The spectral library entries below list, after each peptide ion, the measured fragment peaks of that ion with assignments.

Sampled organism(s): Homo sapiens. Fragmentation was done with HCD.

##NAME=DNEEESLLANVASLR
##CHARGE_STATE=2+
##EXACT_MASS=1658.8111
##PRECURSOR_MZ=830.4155
        mz  INTENSITY        Ion
--------------------------------
   120.081          9
   130.050          6
   136.076         10
   147.076         17
   175.119         26         y1
   200.139          9
   230.077         35         b2
   241.081         10 int EE-H2O
   244.110          9
   259.092          8     int EE
   272.172         19
   342.093         19     b3-NH3
   359.119          9         b3
   375.235         22         y3
   384.144          5
   389.243          6
   425.239         10
   443.143          6
   443.252          9   int ESLL
   446.271         22         y4
   471.135          5     b4-NH3
   488.161          7         b4
   545.342          7         y5
   552.231          5
   588.341          7
   659.385         39         y6
   685.370          6
   708.824          6
   715.405          6
   730.420         90         y7
   813.464         18
   843.503        100         y8
   873.427          7
   956.588         26         y9
  1043.615         59        y10
  1172.662         38        y11
  1301.727         33
  1302.712          9
  1405.394          6
  1424.321          6
//
Probability: 0.99

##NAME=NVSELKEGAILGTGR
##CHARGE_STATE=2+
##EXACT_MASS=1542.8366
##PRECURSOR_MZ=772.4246
        mz  INTENSITY        Ion
--------------------------------
   129.102         15
   169.097          8
   175.119          7         y1
   186.123         52         a2
   214.118         47         b2
   217.082          8     int SE
   226.118          6
   242.186          6     int LK
   283.140          8     b3-H2O
   301.150          8         b3
   330.166         10    int SEL
   390.210         25         y4
   412.181         20     b4-H2O
   430.190         28         b4
   501.290         10      y10++
   503.293         21         y5
   515.284          6         a5
   526.256          6
   543.274         22         b5
   557.832         14      y11++
   616.377         15         y6
   622.349         10      y12++
   661.319          6
   665.869         61      y13++
   687.416         11         y7
   715.402         10      y14++
   720.391          9
   744.434         79         y8
   754.910          8
   763.421         23    p-H2O++
   763.914         46    p-NH3++
   782.404          5     b7-H2O
   800.417         20         b7
   855.468          8     y9-H2O
   873.478        100         y9
  1001.572         72        y10
  1085.526          7
  1114.661         37        y11
  1243.699         18        y12
  1330.729         48        y13
//
Probability: 0.99

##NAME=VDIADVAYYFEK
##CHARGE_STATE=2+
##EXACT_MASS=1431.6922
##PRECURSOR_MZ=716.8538
        mz  INTENSITY        Ion
--------------------------------
   102.055         22 immonium E
   120.081         29 immonium F
   128.919         13
   129.102         21     y1-H2O
   136.076         26 immonium Y
   147.113         25         y1
   152.056         18
   159.092         46
   169.097         14
   175.307         13
   185.129         17     int IA
   186.088         16
   187.108         23         a2
   201.123         22
   215.103         90         b2
   244.166         69
   258.106         14
   286.139         48    int ADV
   300.155         17    int DIA
   328.186         26         b3
   360.919         13
   378.359         14
   398.169         19    int AYY
   415.178         14   int DIAD
   423.222         46         y3
   464.445         13
   514.248         17         b5
   527.246         13
   536.673         15
   586.285         29         y4
   672.605         13
   749.346         54         y5
   766.153         15
   820.383         79         y6
   919.455         28         y7
  1034.470         76         y8
  1105.501        100         y9
  1333.598         17
  1334.608         20
  1449.865         18
//
Probability: 0.99

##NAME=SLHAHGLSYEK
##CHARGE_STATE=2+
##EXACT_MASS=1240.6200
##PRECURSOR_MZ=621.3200
        mz  INTENSITY        Ion
--------------------------------
   101.071          5
   110.072        100 immonium H
   127.087          8
   129.102         56     y1-H2O
   130.086         32     y1-NH3
   136.076         19 immonium Y
   137.116         18
   143.118         11
   147.113         43         y1
   155.082          5
   173.129         27         a2
   175.119         21
   185.128         10
   187.108         21
   201.124          8         b2
   209.104         33     int HA
   240.134          9
   258.144         19     y2-H2O
   320.172         16       y5++
   338.182         45         b3
   402.211          5       b8++
   409.220         16         b4
   521.261         50       y9++
   526.252          8         y4
   542.794          9
   546.282          5         b5
   589.801         10
   603.289         16         b6
   612.311         16    p-H2O++
   696.354         28         y6
   716.371         11         b7
   726.391         14
   783.407         10
   803.409         11         b8
   811.452          5
   833.416         31         y7
   904.458         25         y8
   905.450         11
  1041.501         14         y9
  1095.516          9        b10
//
Probability: 0.99